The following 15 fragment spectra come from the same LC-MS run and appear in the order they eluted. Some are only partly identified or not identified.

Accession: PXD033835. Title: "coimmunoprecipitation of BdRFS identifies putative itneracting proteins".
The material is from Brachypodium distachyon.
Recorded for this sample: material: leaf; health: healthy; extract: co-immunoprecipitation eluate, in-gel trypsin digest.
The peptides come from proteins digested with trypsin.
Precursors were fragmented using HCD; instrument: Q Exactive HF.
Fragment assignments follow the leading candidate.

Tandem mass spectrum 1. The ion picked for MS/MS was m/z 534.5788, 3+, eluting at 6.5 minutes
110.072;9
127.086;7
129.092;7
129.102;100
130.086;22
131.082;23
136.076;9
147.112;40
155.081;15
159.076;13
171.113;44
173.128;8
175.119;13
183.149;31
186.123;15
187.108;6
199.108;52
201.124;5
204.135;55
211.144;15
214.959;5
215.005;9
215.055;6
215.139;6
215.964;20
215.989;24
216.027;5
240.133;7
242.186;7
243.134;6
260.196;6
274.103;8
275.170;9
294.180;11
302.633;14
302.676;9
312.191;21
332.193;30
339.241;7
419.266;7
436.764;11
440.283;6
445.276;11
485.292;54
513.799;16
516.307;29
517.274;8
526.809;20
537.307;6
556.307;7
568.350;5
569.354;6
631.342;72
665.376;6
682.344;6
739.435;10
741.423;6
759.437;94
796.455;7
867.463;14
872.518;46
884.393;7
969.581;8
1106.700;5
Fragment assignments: none made
Best hit: unassigned

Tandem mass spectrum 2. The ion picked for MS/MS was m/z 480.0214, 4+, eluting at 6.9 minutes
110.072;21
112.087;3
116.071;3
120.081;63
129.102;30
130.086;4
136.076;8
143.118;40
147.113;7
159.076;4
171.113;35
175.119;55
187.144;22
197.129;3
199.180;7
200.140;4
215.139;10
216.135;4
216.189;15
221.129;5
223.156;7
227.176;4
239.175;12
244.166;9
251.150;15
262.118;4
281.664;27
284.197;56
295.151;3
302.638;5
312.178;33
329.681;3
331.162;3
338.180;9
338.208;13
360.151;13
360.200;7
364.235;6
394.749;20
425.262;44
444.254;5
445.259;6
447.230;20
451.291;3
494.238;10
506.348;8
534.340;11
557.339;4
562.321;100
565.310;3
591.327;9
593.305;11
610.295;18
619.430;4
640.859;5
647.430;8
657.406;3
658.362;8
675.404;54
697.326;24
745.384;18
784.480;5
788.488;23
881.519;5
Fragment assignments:
  110.072 H immonium
  129.102 y(1)-H2O
  130.086 y(1)-NH3
  147.113 y(1)
  223.156 a(2)
  244.166 y(2)
  251.150 b(2)
  494.238 b(4)
  557.339 y(5)
  565.310 a(5)
  593.305 b(5)
  784.480 y(7)
  881.519 y(8)
Best hit: HLENVISKDPNLNKAPK
Match probability: 90%
Lower-ranked matches: n/a
Error: +4.4 ppm | Matched intensity: 13% | Source protein: phosphoglucomutase (alpha-D-glucose-1,6-bisphosphate-dependent) (LOC100845876, I1GUT5) | Stretches of unproven order: H1-L2, E3-N4, I6-D9, N11-L12, N13-A15

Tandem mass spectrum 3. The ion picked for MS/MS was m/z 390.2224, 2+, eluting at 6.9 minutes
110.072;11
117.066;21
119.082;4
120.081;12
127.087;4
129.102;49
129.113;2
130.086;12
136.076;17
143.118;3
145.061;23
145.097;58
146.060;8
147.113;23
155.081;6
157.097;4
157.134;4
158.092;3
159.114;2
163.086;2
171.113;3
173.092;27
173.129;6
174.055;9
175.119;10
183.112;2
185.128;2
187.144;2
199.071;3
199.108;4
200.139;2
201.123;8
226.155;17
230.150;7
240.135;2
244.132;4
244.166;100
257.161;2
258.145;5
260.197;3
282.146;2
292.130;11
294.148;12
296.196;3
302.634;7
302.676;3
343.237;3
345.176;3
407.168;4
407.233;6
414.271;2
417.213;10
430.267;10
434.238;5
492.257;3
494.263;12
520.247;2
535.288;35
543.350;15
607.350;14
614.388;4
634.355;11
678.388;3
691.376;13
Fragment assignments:
  129.102 y(1)-H2O
  130.086 y(1)-NH3
  145.097 a(2)
  147.113 y(1)
  155.081 b(2)-H2O
  173.092 b(2)
  230.150 y(2)-CH4SO
  294.148 y(2)
  343.237 y(3)-CH4SO
  407.233 y(3)
  430.267 y(4)-CH4SO
  494.263 y(4)
  543.350 y(5)-CH4SO
  607.350 y(5)
  614.388 y(6)-CH4SO
  678.388 y(6)
Best hit: TALSLM(+15.99)K
Match probability: 98%
Lower-ranked matches: n/a
Error: +5.6 ppm | Matched intensity: 38% | Source protein: Ribosomal protein (LOC100842737, I1HJY8) | Stretches of unproven order: none

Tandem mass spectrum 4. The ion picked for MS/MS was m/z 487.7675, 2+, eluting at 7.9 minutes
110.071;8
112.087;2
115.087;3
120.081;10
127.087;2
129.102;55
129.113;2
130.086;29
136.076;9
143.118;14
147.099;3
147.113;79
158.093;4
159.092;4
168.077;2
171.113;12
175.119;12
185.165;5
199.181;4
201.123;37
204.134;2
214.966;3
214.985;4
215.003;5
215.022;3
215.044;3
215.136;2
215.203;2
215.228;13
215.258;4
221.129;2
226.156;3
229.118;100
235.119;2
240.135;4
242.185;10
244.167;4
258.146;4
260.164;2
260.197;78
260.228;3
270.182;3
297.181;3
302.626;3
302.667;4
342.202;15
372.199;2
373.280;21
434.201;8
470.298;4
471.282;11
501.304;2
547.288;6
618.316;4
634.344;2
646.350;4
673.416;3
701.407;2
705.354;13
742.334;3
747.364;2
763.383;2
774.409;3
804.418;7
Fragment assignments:
  112.087 R-NH3 immonium
  129.113 R immonium
  143.118 a(2)
  158.093 y(1)-NH3
  171.113 b(2)
  175.119 y(1)
  242.185 a(3)
  270.182 b(3)
  434.201 y(4)
  547.288 y(5)
  618.316 y(6)
  705.354 y(7)
  804.418 y(8)
Best hit: AVVSAIGSDR
Match probability: 85%
Lower-ranked matches: n/a
Error: +1.2 ppm | Matched intensity: 15% | Source protein: NADH:flavin oxidoreductase/NADH oxidase N-terminal domain-containing protein (LOC100823392, I1I7N2) | Stretches of unproven order: A1-V2, G7-D9

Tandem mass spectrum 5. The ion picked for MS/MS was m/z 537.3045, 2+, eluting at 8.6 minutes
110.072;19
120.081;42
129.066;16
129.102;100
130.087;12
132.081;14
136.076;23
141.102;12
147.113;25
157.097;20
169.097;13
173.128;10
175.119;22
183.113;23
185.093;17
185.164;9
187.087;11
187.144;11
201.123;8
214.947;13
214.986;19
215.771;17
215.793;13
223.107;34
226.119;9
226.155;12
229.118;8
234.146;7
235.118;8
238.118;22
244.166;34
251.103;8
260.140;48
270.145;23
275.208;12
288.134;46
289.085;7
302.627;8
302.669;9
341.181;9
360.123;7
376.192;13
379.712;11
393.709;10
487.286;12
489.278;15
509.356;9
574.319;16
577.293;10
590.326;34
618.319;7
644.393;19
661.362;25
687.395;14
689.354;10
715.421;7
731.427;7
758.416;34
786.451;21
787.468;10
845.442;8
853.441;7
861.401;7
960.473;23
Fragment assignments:
  129.102 y(1)-H2O
  130.087 y(1)-NH3
  147.113 y(1)
  260.140 a(2)
  275.208 y(2)
  288.134 b(2)
  487.286 y(4)
  574.319 y(5)
Best hit: TWVISPDKK
Match probability: 90%
Lower-ranked matches: n/a
Error: +2.6 ppm | Matched intensity: 24% | Source protein: Probable glutamyl endopeptidase, chloroplastic (LOC100833428, I1H682) | Stretches of unproven order: T1-W2, V3-I4, P6-D7

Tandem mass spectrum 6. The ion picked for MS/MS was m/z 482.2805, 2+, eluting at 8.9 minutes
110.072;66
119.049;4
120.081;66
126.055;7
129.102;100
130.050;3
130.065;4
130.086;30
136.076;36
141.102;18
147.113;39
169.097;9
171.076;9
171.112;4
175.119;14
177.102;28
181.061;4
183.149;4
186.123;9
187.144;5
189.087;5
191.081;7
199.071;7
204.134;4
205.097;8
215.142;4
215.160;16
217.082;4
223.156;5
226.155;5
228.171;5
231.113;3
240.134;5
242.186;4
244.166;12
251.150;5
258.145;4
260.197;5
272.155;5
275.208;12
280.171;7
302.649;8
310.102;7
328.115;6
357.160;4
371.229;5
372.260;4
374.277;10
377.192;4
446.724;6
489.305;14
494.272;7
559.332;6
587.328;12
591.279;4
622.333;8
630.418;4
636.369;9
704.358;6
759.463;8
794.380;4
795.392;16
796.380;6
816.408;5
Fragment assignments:
  120.081 F immonium
  129.102 y(1)-H2O
  130.086 y(1)-NH3
  147.113 y(1)
  177.102 a(2)
  205.097 b(2)
  242.186 y(2)-H2O
  260.197 y(2)
  371.229 y(6)-H2O^2
  591.279 b(5)
  704.358 b(6)
  759.463 y(6)
Best hit: FGKEEILK
Match probability: 35%
Lower-ranked matches: n/a

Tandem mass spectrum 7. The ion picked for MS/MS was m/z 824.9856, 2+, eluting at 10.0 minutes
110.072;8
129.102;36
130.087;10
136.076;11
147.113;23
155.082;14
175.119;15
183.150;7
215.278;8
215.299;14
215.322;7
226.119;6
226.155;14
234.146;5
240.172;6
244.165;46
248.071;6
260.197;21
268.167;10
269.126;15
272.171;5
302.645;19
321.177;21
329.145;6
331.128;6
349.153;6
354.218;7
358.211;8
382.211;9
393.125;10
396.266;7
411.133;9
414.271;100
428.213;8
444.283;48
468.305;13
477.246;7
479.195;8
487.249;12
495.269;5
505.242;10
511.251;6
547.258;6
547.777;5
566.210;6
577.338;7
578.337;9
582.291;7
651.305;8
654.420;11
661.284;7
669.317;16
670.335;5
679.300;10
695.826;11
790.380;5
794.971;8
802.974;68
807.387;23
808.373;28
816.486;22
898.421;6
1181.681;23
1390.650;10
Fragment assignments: none made
Best hit: none found

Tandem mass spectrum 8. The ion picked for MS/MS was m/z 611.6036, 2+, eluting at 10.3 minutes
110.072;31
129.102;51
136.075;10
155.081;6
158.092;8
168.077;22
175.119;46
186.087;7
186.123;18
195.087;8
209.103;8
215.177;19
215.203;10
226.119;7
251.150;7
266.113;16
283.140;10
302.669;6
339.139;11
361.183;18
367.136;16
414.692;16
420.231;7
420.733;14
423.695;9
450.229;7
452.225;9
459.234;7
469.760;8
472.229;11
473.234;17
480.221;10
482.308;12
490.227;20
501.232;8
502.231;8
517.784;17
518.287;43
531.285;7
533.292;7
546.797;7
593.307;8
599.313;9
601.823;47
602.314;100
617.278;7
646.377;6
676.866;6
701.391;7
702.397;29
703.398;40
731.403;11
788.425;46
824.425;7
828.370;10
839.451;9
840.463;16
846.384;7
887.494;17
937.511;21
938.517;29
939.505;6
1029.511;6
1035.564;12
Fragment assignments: none made
Best hit: unknown

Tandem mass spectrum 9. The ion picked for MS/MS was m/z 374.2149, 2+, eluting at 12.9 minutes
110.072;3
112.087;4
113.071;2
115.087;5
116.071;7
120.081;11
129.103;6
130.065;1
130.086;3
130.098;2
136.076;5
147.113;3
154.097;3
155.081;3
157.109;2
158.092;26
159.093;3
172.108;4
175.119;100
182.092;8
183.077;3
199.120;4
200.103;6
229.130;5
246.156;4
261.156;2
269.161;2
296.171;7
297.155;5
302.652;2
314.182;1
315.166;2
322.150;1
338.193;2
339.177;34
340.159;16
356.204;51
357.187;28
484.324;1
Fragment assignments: none made
Best hit: unidentified

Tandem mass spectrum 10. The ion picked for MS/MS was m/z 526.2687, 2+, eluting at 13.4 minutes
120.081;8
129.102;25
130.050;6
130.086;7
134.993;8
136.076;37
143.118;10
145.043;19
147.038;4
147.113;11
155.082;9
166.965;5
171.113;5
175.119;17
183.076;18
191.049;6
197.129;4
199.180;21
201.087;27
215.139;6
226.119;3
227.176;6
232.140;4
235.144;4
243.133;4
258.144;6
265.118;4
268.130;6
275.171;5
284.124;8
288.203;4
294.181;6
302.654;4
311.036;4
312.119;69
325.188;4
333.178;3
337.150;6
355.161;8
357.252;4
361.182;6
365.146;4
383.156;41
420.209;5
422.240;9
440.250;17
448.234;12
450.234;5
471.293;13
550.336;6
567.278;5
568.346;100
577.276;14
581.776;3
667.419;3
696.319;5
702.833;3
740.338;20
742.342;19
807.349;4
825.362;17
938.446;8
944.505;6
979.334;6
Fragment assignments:
  120.081 F immonium
  129.102 y(1)-H2O
  130.086 y(1)-NH3
  147.113 y(1)
  199.180 a(2)
  227.176 b(2)
  258.144 y(2)-H2O
  333.178 y(3)
  420.209 y(4)
  567.278 y(5)
  696.319 y(6)
  807.349 y(7)-H2O
  825.362 y(7)
  938.446 y(8)
Best hit: ILEEFSGEK
Match probability: 90%
Lower-ranked matches: n/a
Error: -0.5 ppm | Matched intensity: 18% | Source protein: 5-oxoprolinase (LOC104583686, I1I5H1) | Stretches of unproven order: G7-E8

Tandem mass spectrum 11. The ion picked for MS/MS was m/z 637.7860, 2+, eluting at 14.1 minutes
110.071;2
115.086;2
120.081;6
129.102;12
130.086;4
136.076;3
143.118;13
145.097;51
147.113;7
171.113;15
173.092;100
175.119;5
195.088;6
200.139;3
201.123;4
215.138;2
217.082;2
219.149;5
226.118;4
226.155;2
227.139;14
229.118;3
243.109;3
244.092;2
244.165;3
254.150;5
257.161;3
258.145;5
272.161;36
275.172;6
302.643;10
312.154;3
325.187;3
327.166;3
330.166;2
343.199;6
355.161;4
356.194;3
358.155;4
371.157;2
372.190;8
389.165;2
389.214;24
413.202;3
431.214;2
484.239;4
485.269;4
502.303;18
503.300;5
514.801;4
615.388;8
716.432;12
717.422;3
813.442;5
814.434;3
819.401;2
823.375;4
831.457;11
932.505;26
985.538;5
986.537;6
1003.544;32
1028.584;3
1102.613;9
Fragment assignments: none made
Best hit: none found

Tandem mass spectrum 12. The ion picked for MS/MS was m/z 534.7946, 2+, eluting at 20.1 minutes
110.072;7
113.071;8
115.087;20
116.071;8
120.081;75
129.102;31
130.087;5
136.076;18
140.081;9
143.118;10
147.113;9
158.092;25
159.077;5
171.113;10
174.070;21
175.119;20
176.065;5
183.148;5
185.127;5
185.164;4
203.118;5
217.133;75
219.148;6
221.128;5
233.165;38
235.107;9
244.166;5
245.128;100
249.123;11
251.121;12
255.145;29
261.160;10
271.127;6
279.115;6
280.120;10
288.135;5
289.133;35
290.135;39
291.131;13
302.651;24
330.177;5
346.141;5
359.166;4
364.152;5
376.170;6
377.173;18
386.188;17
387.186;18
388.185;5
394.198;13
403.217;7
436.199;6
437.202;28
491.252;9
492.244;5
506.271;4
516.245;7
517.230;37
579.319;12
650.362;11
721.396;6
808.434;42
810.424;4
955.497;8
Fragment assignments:
  120.081 F immonium
  158.092 y(1)-NH3
  175.119 y(1)
  233.165 a(2)
  245.128 y(2)-NH3
  261.160 b(2)
  330.177 b(3)-H2O
  579.319 y(5)
  650.362 y(6)
  721.396 y(7)
  808.434 y(8)
  955.497 y(9)
Best hit: IFSAAFVASR
Match probability: 85%
Lower-ranked matches: n/a
Error: -1.6 ppm | Matched intensity: 34% | Source protein: PsbP C-terminal domain-containing protein (LOC100837219, I1IXW4) | Stretches of unproven order: F6-S9

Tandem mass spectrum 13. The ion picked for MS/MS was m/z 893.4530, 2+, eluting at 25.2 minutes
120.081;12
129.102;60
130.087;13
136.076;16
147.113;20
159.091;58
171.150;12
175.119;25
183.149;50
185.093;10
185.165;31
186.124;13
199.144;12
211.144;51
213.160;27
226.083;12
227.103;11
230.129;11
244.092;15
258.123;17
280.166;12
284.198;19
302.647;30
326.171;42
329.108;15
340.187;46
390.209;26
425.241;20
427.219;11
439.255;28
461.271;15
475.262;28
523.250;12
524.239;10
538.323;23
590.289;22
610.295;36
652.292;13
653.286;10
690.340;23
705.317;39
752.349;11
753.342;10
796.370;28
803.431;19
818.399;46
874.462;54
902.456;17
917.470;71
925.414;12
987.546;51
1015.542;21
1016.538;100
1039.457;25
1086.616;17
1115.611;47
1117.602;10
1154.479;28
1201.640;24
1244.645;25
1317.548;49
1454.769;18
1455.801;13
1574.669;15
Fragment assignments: none made
Best hit: unknown
Part of the spectrum fits: VIAWYDNEWGYSQR/2 at m/z 893.91, with y(1) 175.119, b(2) 213.160, b(3) 284.198, y(3) 390.209, y(5) 610.295, y(6) 796.370, y(7) 925.414, y(8) 1039.457, y(9) 1154.479, y(10) 1317.548, y(12) 1574.669

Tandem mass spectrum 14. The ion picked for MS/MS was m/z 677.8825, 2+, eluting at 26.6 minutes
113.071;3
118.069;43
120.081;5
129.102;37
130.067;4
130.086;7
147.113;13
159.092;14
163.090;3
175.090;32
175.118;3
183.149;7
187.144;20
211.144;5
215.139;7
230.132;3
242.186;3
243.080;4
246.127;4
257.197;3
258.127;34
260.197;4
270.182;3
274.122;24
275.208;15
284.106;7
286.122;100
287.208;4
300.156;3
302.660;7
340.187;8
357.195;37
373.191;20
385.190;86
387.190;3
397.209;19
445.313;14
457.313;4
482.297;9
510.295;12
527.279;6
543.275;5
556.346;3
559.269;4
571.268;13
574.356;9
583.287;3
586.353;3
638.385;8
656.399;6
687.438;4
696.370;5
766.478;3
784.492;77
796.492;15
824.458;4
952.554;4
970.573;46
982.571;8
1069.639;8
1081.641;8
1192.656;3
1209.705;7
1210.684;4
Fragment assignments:
  129.102 y(1)-H2O
  130.086 y(1)-NH3
  147.113 y(1)
  257.197 y(2)-H2O
  275.208 y(2)
  445.313 y(4)
  556.346 y(5)-H2O
  574.356 y(5)
  687.438 y(6)
  766.478 y(7)-H2O
  784.492 y(7)
Best hit: RDADLPLEGLKK
Match probability: 80%
Lower-ranked matches: n/a

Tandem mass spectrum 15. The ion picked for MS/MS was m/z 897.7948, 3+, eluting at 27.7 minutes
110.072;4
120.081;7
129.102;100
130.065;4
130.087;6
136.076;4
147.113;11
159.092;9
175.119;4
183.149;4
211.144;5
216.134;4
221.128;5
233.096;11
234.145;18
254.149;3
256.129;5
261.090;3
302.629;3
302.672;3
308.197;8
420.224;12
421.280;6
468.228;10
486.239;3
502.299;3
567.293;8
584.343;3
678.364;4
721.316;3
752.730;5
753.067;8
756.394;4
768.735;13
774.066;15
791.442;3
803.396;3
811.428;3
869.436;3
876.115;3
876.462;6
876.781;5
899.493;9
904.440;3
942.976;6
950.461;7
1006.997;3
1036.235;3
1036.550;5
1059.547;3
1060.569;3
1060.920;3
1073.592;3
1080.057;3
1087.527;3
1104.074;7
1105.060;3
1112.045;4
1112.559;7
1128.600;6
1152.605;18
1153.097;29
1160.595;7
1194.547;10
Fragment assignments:
  120.081 F immonium
  129.102 y(1)-H2O
  130.087 y(1)-NH3
  136.076 Y immonium
  147.113 y(1)
  159.092 W immonium
  216.134 y(2)-H2O
  234.145 y(2)
  308.197 internal-PPI
  420.224 y(3)
  421.280 internal-PPII
  468.228 b(4)-NH3
  567.293 y(4)
  584.343 internal-PPIIY
  678.364 b(6)-NH3
  768.735 y(20)^3
  791.442 b(7)-NH3
  811.428 y(21)^3
  1104.074 y(19)^2
  1152.605 y(20)^2
  1153.097 y(20)^2+i
Best hit: C(+57.02)VKPPIIYGDVSRPNPMTVFWSK
Match probability: 90%
Lower-ranked matches: n/a
Error: -3.2 ppm | Matched intensity: 58% | Stretches of unproven order: C1-V2, P5-V19